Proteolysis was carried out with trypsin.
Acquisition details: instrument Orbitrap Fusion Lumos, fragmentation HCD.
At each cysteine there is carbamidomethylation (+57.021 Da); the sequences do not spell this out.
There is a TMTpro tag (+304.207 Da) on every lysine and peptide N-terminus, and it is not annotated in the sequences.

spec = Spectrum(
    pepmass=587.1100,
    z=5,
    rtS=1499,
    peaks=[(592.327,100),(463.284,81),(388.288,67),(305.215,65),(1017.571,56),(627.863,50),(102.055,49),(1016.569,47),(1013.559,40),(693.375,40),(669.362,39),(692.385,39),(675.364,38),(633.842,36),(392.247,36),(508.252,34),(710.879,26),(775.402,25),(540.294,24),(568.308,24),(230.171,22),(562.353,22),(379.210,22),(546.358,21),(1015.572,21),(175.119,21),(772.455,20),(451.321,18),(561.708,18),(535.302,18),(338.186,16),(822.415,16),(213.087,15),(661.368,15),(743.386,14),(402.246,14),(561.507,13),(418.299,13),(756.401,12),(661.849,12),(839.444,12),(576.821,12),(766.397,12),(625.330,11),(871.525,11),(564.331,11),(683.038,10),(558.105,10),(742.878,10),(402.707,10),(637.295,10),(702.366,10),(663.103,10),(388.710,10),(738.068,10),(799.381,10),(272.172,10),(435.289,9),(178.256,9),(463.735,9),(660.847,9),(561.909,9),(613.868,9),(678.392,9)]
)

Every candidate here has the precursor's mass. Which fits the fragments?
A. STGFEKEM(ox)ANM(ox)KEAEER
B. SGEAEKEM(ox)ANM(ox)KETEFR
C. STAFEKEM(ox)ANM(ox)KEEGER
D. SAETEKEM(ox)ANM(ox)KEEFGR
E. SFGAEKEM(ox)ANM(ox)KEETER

D, SAETEKEM(ox)ANM(ox)KEEFGR. For the b and y ions, the match counts are 2 for A, 2 for B, 3 for C, 12 for D and 2 for E.

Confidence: very strong
Fragment matches: 175.119 [y1+], 379.210 [y3+], 508.252 [y4+], 637.295 [y5+], 535.302 [y6++], 392.247 [b1+], 463.284 [b2+], 592.327 [b3+], 693.375 [b4+], 822.415 [b5+], 627.863 [b6++], 692.385 [b7++], 675.364 [b4-H2O+], 435.289 [a2+], 564.331 [a3+], 102.055 [immonium E], 305.215 [whole tag]